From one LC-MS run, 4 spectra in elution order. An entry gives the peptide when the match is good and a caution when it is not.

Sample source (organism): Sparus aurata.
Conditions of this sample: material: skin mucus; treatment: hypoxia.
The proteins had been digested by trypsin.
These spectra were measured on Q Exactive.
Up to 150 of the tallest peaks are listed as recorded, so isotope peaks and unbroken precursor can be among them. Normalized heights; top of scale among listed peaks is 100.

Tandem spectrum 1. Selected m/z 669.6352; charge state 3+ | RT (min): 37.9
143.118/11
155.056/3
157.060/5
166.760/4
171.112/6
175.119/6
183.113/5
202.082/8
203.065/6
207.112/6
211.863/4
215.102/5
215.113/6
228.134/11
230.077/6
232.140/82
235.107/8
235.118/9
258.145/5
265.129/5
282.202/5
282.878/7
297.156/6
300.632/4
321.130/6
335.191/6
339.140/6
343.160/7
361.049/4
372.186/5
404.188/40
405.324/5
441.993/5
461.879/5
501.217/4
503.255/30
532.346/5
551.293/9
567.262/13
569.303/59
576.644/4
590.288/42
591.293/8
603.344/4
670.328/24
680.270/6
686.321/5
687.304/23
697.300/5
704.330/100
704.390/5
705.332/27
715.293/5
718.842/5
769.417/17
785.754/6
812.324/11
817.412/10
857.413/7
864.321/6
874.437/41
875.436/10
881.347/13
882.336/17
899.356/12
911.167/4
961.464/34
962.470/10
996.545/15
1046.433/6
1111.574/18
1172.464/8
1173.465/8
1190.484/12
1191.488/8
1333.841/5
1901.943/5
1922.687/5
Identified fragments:
| m/z | ion |
|---|---|
| 143.118 | internal GI-CO |
| 171.112 | internal GI |
| 175.119 | y1 |
| 202.082 | b2 |
| 203.065 | internal SD |
| 207.112 | internal SF-CO |
| 215.113 | y2-NH3 |
| 228.134 | internal IN |
| 230.077 | internal GDG |
| 232.140 | y2 |
| 235.107 | internal SF |
| 258.145 | internal SGI |
| 321.130 | b3-H2O |
| 339.140 | b3 |
| 372.186 | internal SGIN |
| 404.188 | y4 |
| 503.255 | y5 |
| 590.288 | y6 |
| 591.293 | y6 13C |
| 680.270 | b6-NH3 |
| 686.321 | y7-H2O |
| 687.304 | y7-NH3 |
| 697.300 | b6 |
| 704.330 | y7 |
| 705.332 | y7 13C |
| 812.324 | b7 |
| 817.412 | y8 |
| 857.413 | y9-NH3 |
| 874.437 | y9 |
| 875.436 | y9 13C |
| 881.347 | b8-H2O |
| 882.336 | b8-NH3 |
| 899.356 | b8 |
| 961.464 | y10 |
| 962.470 | y10 13C |
| 1046.433 | b9 |
| 1172.464 | b11-H2O |
| 1173.465 | b11-H2O 13C |
| 1190.484 | b11 |
| 1191.488 | b11 13C |
Proposed peptide: NSHNR(cit)SDSFSGINSVGDGR
P(correct): 0.99
Bond coverage: 14 of 18
Stretches of unproven order: N1-S2, N4-S6, G16-D17

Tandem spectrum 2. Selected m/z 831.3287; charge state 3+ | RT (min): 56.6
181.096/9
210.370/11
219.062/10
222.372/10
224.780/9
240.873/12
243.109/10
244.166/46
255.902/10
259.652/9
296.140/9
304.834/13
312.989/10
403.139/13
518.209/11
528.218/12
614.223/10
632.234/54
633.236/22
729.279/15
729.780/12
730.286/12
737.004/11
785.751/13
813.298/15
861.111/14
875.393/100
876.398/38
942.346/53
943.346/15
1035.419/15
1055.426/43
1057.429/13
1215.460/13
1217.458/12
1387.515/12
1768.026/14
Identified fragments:
| m/z | ion |
|---|---|
| 243.109 | internal GNA |
| 244.166 | y2 |
| 403.139 | internal C(cam)GNA |
| 518.209 | y9++ |
| 528.218 | b9++ |
| 632.234 | b6-H2O |
| 633.236 | b6-H2O 13C |
| 729.279 | b13++ |
| 729.780 | b13++ 13C |
| 730.286 | b13++ 13C2 |
| 813.298 | b7 |
| 875.393 | y8 |
| 876.398 | y8 13C |
| 942.346 | b8 |
| 943.346 | b8 13C |
| 1035.419 | y9 |
| 1055.426 | b9 |
| 1215.460 | b10 |
Proposed peptide: C(cam)PAN(-nh3)SHYELC(cam)GNAC(cam)PATC(cam)SDPK
P(correct): 0.35

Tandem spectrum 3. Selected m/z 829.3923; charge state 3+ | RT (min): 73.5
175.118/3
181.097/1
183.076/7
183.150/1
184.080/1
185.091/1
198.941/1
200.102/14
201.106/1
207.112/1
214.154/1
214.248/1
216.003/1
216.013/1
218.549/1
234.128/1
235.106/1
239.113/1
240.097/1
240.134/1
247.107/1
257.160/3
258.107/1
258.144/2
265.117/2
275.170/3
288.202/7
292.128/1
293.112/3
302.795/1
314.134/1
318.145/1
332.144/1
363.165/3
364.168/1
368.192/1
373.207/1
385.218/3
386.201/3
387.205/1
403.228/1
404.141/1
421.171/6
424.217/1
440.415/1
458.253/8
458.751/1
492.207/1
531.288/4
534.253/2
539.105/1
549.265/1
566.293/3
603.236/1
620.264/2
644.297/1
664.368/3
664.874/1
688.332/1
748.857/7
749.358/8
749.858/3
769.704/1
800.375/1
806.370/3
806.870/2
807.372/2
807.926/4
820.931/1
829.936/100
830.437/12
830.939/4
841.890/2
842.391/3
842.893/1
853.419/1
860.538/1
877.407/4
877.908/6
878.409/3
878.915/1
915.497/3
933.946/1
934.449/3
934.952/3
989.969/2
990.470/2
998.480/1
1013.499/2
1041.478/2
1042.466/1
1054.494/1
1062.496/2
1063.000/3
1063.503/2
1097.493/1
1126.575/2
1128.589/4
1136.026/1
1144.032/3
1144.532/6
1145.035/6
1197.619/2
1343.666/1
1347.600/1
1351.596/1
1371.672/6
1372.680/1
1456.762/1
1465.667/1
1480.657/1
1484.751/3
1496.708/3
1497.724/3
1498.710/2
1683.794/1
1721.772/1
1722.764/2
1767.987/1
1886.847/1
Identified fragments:
| m/z | ion |
|---|---|
| 183.076 | b2-NH3 |
| 184.080 | b2-NH3 13C |
| 200.102 | b2 |
| 201.106 | b2 13C |
| 257.160 | y2-H2O |
| 258.107 | internal AAN(deam) |
| 258.144 | y2-NH3 |
| 275.170 | y2 |
| 363.165 | b3 |
| 364.168 | b3 13C |
| 385.218 | y3-H2O |
| 386.201 | y3-NH3 |
| 387.205 | y3-NH3 13C |
| 403.228 | y3 |
| 421.171 | internal QYE |
| 492.207 | b4 |
| 534.253 | internal YEQI |
| 549.265 | y4-NH3 |
| 566.293 | y4 |
| 603.236 | b5-NH3 |
| 620.264 | b5 |
| 644.297 | b12-NH3++ |
| 748.857 | y12++ |
| 749.358 | y12++ 13C |
| 749.858 | y12++ 13C2 |
| 806.370 | y13++ |
| 806.870 | y13++ 13C |
| 807.372 | y13++ 13C2 |
| 841.890 | y14++ |
| 842.391 | y14++ 13C |
| 842.893 | y14++ 13C2 |
| 853.419 | y6 |
| 877.407 | y15++ |
| 877.908 | y15++ 13C |
| 878.409 | y15++ 13C2 |
| 878.915 | y15++ 13C3 |
| 933.946 | y16++ |
| 1042.466 | b18++ |
| 1062.496 | y18++ |
| 1063.000 | y18++ 13C |
| 1063.503 | y18++ 13C2 |
| 1097.493 | b19-H2O++ |
| 1144.032 | y19++ |
| 1144.532 | y19++ 13C |
| 1145.035 | y19++ 13C2 |
| 1496.708 | y12 |
| 1497.724 | y12 13C |
Proposed peptide: AQYEQIAAN(deam)SRAEAETWYQQK
P(correct): 0.90
Bond coverage: 12 of 20
Stretches of unproven order: A1-Q2, S10-E15, T16-W17, Q20-K21

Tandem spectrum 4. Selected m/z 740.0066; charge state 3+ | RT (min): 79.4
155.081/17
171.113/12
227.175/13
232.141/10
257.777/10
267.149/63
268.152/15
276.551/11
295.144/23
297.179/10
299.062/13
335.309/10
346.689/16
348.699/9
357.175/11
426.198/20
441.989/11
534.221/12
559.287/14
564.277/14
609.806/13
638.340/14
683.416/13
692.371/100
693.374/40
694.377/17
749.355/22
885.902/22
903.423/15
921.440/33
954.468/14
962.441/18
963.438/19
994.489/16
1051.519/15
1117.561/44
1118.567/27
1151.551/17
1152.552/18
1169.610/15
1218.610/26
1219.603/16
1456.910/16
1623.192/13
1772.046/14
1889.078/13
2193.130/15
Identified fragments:
| m/z | ion |
|---|---|
| 155.081 | internal GP |
| 267.149 | a2 |
| 268.152 | a2 13C |
| 295.144 | b2 |
| 346.689 | y5++ |
| 426.198 | internal PVNN(deam) |
| 534.221 | internal PGSEY |
| 559.287 | y9++ |
| 609.806 | y10++ |
| 692.371 | y5 |
| 693.374 | y5 13C |
| 694.377 | y5 13C2 |
| 903.423 | y7-H2O |
| 921.440 | y7 |
| 962.441 | y17++ |
| 1117.561 | y9 |
| 1118.567 | y9 13C |
| 1218.610 | y10 |
Proposed peptide: FFGPGSEYDTPVNN(deam)PYREK
P(correct): 0.75
Other contenders: FFGPGSEYDTPVN(deam)NPYREK (confidence 0.10)
These differ only in where the modification sits.